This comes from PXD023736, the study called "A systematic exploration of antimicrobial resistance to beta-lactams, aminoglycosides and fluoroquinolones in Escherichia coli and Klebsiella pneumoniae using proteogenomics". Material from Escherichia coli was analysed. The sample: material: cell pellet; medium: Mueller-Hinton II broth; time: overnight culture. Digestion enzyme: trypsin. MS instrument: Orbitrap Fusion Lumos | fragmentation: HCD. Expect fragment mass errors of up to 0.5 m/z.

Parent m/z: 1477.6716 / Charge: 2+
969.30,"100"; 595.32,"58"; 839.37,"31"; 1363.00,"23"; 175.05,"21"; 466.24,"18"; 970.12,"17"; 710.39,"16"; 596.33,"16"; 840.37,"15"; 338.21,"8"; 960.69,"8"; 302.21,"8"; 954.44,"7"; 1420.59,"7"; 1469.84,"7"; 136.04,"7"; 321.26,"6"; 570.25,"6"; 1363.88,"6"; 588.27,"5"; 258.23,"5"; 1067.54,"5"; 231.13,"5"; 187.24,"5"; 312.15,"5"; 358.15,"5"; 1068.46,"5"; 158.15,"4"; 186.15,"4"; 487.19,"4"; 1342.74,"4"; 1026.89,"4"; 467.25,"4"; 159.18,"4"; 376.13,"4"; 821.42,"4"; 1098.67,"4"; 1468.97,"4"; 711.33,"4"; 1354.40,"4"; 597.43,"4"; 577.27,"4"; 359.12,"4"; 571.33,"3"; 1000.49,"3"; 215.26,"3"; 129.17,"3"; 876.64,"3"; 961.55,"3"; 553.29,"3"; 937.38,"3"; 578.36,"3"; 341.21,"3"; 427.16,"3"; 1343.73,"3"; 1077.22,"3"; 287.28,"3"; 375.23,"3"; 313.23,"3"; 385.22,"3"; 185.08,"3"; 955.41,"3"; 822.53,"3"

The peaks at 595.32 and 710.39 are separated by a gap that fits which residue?
The gap equals 115.07 and corresponds to aspartate (D), which has a residue mass of 115.03.

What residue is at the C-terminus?
Arginine (R)

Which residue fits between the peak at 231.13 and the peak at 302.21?
Measured gap 71.08 versus residue mass 71.04: a match to alanine (A).

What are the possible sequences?
DDAGQTLTTDWVQWNRLDEDEQYR
ID confidence: highly likely, 90%

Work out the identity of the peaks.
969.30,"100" y14++; 595.32,"58" y4; 839.37,"31" y6; 1363.00,"23" y22++; 175.05,"21" y1; 466.24,"18" y3; 970.12,"17" unknown; 710.39,"16" y5; 596.33,"16" y4 iso1; 840.37,"15" y6 iso1; 338.21,"8" y2; 960.69,"8" unknown; 302.21,"8" b3; 954.44,"7" y7; 1420.59,"7" unknown; 1469.84,"7" unknown; 136.04,"7" imm(Y); 321.26,"6" y2-NH3; 570.25,"6" b6-H2O; 1363.88,"6" unknown; 588.27,"5" b6; 258.23,"5" unknown; 1067.54,"5" y8; 231.13,"5" b2; 187.24,"5" unknown; 312.15,"5" unknown; 358.15,"5" unknown; 1068.46,"5" unknown; 158.15,"4" y1-NH3; 186.15,"4" unknown; 487.19,"4" b5; 1342.74,"4" unknown; 1026.89,"4" unknown; 467.25,"4" y3 iso1; 159.18,"4" unknown; 376.13,"4" unknown; 821.42,"4" y6-H2O; 1098.67,"4" unknown; 1468.97,"4" unknown; 711.33,"4" y5 iso1; 1354.40,"4" unknown; 597.43,"4" unknown; 577.27,"4" y4-H2O; 359.12,"4" b4; 571.33,"3" unknown; 1000.49,"3" b10-H2O; 215.26,"3" unknown; 129.17,"3" unknown; 876.64,"3" unknown; 961.55,"3" unknown; 553.29,"3" unknown; 937.38,"3" y7-NH3; 578.36,"3" unknown; 341.21,"3" b4-H2O; 427.16,"3" unknown; 1343.73,"3" unknown; 1077.22,"3" y16++; 287.28,"3" unknown; 375.23,"3" unknown; 313.23,"3" unknown; 385.22,"3" unknown; 185.08,"3" unknown; 955.41,"3" y7 iso1; 822.53,"3" unknown

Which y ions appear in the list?
y1, y2, y3, y4, y5, y6, y7, y8, y14, y16 and y22.